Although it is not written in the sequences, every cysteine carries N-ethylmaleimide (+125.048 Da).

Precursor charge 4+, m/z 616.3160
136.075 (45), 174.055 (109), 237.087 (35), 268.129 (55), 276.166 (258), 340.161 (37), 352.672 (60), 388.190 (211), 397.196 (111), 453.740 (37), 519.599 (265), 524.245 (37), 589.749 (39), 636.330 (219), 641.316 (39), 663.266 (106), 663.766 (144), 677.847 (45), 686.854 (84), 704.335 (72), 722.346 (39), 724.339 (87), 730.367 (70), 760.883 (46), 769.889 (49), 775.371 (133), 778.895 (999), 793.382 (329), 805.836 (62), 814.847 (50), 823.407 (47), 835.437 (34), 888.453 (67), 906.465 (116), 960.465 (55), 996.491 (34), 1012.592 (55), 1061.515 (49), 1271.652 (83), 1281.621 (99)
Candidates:
  THTPSPTALPSTPLTHVFWDTR (99%)
Mods: none
Elemental formula: C112H168N30O33
Theoretical neutral mass: 2461.2390 Da
Mass error: -1.7 ppm
Matched intensity: 80%
Precursor neutral mass: 2461.235 Da
Residues whose order the peaks leave open: T1-T3, P4-S5, P6-T7, P13-L14, F18-D20, T21-R22
Fragment annotation:
- 276.166: y2
- 724.339: y5
- 823.407: y6
- 960.465: y7
- 1061.515: y8
- 1271.652: y10
- 636.330: y10++
- 686.854: y11++
- 730.367: y12++
- 778.895: y13++
- 519.599: y13+++
- 835.437: y14++
- 340.161: b3
- 524.245: b5
- 722.346: b7
- 793.382: b8
- 397.196: b8++
- 906.465: b9
- 453.740: b9++
- 677.847: y11-H2O++
- 769.889: y13-H2O++
- 704.335: b7-H2O
- 352.672: b7-H2O++
- 775.371: b8-H2O
- 388.190: b8-H2O++
- 888.453: b9-H2O

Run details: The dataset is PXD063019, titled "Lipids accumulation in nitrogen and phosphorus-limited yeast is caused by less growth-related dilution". Species in the dataset: Yarrowia lipolytica and Rhodotorula toruloides. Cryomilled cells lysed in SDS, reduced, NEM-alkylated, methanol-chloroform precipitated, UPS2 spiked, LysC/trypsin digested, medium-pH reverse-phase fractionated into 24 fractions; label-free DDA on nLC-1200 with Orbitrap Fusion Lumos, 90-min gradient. Recorded for this sample: strain: IFO0880; material: cells; method: label-free data-dependent acquisition, Orbitrap Fusion Lumos. The digesting enzyme was trypsin. Spectra were acquired by HCD fragmentation.